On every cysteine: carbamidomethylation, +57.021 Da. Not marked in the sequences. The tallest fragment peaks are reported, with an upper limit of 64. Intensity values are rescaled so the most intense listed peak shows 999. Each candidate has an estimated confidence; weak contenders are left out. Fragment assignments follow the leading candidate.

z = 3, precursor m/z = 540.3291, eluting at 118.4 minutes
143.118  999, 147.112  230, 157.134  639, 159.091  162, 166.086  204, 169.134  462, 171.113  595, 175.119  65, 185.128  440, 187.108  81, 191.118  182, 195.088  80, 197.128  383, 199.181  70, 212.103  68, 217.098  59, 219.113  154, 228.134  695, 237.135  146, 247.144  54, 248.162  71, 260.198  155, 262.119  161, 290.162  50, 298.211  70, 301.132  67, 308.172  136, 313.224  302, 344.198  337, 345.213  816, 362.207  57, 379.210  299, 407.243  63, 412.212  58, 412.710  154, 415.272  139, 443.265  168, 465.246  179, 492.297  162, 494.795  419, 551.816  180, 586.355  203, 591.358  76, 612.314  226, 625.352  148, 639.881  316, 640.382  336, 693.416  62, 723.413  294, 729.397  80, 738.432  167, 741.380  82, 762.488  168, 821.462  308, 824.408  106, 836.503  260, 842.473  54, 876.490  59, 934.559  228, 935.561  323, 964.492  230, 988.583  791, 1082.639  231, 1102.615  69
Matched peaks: y1 +K at 147.112, y2 +T at 248.162, y3 +P at 345.213, y6 +GAI at 586.355, y7 +H at 723.413, y7++ at 362.207, y8 +L at 836.503, y9 +V at 935.561, y10 +F at 1082.639, y11++ +V at 591.358, y12++ +P at 639.881, b2 +AV at 171.113, b3 +G at 228.134, a2 at 143.118, internal-LHG at 308.172, internal-PVF at 344.198, internal-LHGA at 379.210, internal-VLHG at 407.243, internal-PVFV at 443.265, y12++ M+1 at 640.382
Sequence: AVGIPVFVLHGAIPTK, 99%
Chemical formula: C78H127N19O18
Precursor mass error: +3.0 ppm
Protein match: Uncharacterized protein (B9G79_10575, A0A1Z3N978)
Location: 1192-1207
Order not fixed by the main ion series: A1-V2, G11-I13

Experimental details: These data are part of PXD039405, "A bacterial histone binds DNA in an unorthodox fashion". Proteins were proteolysed with trypsin. The method of fragmentation was HCD.